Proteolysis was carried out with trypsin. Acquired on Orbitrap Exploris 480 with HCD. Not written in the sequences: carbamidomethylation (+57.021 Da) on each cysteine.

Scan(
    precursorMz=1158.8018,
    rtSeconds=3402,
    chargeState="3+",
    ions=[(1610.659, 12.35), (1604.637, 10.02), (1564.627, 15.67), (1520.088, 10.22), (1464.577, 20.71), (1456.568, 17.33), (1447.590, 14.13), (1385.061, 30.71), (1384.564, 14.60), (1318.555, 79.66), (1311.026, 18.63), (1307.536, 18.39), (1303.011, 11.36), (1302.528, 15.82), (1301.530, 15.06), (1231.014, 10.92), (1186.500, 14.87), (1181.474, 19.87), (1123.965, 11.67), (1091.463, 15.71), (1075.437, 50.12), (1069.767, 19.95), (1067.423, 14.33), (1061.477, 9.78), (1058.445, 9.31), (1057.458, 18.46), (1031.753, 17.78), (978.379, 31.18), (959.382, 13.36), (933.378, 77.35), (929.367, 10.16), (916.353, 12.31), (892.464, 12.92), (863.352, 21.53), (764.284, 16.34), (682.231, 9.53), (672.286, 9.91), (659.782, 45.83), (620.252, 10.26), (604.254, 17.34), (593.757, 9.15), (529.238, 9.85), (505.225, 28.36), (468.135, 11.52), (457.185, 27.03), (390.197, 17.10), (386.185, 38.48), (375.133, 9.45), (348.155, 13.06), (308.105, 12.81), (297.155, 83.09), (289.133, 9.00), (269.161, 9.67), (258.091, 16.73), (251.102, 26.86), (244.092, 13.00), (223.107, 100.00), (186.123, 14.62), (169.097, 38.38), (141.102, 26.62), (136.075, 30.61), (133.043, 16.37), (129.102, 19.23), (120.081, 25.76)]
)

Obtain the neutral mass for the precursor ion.
Mass (neutral) 3473.384 Da, computed as (m/z − 1.00728) × 3.

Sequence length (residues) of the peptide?
Its length is 28 residues.

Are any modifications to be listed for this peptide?
Nope.

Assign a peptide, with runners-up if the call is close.
SYPAQCFCVDITDFCYEPCKPSEDDKEN - very high, 99%

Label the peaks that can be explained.
* 120.081 = imm(F)
* 133.043 = imm(C(cam))
* 136.075 = imm(Y)
* 141.102 = int. PA-CO
* 169.097 = int. PA
* 223.107 = a2
* 244.092 = y2-H2O
* 251.102 = b2
* 258.091 = int. PC
* 289.133 = int. CK
* 297.155 = int. PAQ
* 308.105 = int. CF
* 348.155 = b3
* 375.133 = int. CVD
* 386.185 = int. PCK
* 390.197 = y3
* 457.185 = int. PAQC
* 468.135 = int. CFC
* 505.225 = y4
* 529.238 = b5-H2O
* 604.254 = int. PAQCF
* 620.252 = y5
* 659.782 = y11^2
* 672.286 = int. PSEDDK
* 764.284 = int. PAQCFC
* 916.353 = y8-NH3
* 933.378 = y8
* 959.382 = y15^2
* 1061.477 = y9
* 1067.423 = y17^2
* 1075.437 = y26^3
* 1123.965 = y18^2
* 1181.474 = y19^2
* 1231.014 = y20^2
* 1301.530 = y11-NH3
* 1302.528 = y11-NH3 13C
* 1311.026 = y21^2
* 1318.555 = y11
* 1384.564 = y22^2
* 1385.061 = y22^2 13C
* 1447.590 = y12
* 1464.577 = y23^2
* 1520.088 = y24-NH3^2
* 1610.659 = y13